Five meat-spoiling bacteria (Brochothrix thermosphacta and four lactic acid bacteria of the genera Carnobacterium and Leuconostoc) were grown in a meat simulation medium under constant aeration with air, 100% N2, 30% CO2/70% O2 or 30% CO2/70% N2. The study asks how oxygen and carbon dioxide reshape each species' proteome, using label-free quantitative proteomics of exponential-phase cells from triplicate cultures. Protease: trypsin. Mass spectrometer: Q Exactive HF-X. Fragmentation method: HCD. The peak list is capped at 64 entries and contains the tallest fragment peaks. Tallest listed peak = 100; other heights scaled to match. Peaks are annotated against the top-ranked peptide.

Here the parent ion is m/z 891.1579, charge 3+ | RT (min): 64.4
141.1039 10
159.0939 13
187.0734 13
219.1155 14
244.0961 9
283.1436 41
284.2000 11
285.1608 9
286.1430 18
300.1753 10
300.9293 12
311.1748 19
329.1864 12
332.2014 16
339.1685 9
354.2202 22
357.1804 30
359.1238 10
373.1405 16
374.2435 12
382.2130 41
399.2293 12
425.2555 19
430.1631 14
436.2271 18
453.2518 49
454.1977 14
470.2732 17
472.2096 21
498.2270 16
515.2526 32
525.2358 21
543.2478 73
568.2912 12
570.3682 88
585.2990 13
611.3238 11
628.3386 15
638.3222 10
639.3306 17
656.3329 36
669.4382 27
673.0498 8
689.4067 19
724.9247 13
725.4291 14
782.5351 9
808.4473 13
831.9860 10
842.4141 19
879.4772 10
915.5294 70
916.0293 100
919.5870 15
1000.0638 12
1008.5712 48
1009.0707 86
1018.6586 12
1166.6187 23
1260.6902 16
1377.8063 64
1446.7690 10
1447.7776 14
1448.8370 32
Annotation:
374.2435 → y3
570.3682 → y5
669.4382 → y6
919.5870 → y8
1018.6586 → y9
1377.8063 → y12
689.4067 → y12²⁺
1448.8370 → y13
724.9247 → y13²⁺
915.5294 → y17²⁺
1008.5712 → y18²⁺
187.0734 → b2
373.1405 → b4
430.1631 → b5
543.2478 → b6
656.3329 → b7
842.4141 → b8
1000.0638 → y18-NH3²⁺
525.2358 → b6-H2O
638.3222 → b7-H2O
515.2526 → a6
628.3386 → a7
244.0961 → internal ADG
283.1436 → internal PAN
284.2000 → internal GLI
285.1608 → internal ANV
286.1430 → internal DGL
300.1753 → internal IW
311.1748 → internal PVN
357.1804 → internal ADGL
359.1238 → internal DADG
382.2130 → internal PANV
399.2293 → internal DGLI
453.2518 → internal PANVA
159.0939 → imm. W
725.4291 → y13²⁺ isotope
916.0293 → y17²⁺ isotope
1009.0707 → y18²⁺ isotope
Candidate peptides:
- ADADGLIWPANVAPFDVHIVPVNIK (confidence 99%)
Modifications: none
Error: +13.1 ppm
Backbone bonds with an ion: 13 of 24
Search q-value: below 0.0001
From protein: Proline--tRNA ligase (proS, A0ABN1PZN9)
Position in protein: 459-483
Observed mass: 2670.452 Da